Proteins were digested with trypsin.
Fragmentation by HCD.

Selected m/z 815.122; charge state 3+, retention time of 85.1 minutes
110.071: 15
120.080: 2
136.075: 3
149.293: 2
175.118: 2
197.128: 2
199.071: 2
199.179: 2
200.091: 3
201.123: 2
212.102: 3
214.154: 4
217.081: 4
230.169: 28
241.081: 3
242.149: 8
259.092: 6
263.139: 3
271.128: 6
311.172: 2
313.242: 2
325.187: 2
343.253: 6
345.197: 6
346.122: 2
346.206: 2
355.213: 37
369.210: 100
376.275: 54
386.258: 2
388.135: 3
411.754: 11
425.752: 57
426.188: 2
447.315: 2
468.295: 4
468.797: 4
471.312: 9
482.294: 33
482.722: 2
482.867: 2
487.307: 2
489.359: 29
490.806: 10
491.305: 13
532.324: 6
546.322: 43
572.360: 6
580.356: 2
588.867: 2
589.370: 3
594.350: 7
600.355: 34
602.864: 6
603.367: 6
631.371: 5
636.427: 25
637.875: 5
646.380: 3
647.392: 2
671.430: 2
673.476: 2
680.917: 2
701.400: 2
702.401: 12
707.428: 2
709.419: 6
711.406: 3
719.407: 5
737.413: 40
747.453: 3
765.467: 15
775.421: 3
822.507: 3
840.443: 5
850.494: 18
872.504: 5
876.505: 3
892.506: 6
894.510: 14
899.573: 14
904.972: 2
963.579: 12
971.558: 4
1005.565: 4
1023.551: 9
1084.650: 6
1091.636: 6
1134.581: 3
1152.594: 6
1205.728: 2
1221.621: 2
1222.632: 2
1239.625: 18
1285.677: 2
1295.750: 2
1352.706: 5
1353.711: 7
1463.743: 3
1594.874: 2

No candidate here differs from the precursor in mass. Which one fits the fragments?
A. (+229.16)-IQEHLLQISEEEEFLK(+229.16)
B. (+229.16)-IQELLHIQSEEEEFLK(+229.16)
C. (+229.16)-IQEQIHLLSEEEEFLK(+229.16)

Option A: (+229.16)-IQEHLLQISEEEEFLK(+229.16). Matched b and y ion counts: 23 for A, 16 for B and 17 for C.

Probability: 0.99
Fragment assignments: 376.28 -> y1+, 489.36 -> y2+, 636.43 -> y3+, 765.47 -> y4+, 894.51 -> y5+, 1023.55 -> y6+, 1152.59 -> y7+, 1239.63 -> y8+, 1352.71 -> y9+, 343.25 -> b1+, 471.31 -> b2+, 600.36 -> b3+, 737.41 -> b4+, 369.21 -> b4++, 850.49 -> b5+, 425.75 -> b5++, 963.58 -> b6+, 482.29 -> b6++, 1091.64 -> b7+, 546.32 -> b7++, 602.86 -> b8++, 646.38 -> b9++, 775.42 -> b11++, 747.45 -> y4-H2O+, 876.51 -> y5-H2O+, 1134.58 -> y7-H2O+, 1221.62 -> y8-H2O+, 1463.74 -> y10-NH3+, 719.41 -> b4-H2O+, 594.35 -> b8-NH3++, 572.36 -> a3+, 709.42 -> a4+, 199.07 -> internal-SE-H2O, 201.12 -> internal-IS, 214.15 -> internal-LQ-CO, 217.08 -> internal-SE, 241.08 -> internal-EE-H2O, 242.15 -> internal-LQ, 259.09 -> internal-EE, 346.12 -> internal-SEE, 388.14 -> internal-EEE, 110.07 -> imm. H, 120.08 -> imm. F, 230.17 -> intact tag, 603.37 -> b8++ isotope, 1222.63 -> y8-H2O+ isotope, 1353.71 -> y9+ isotope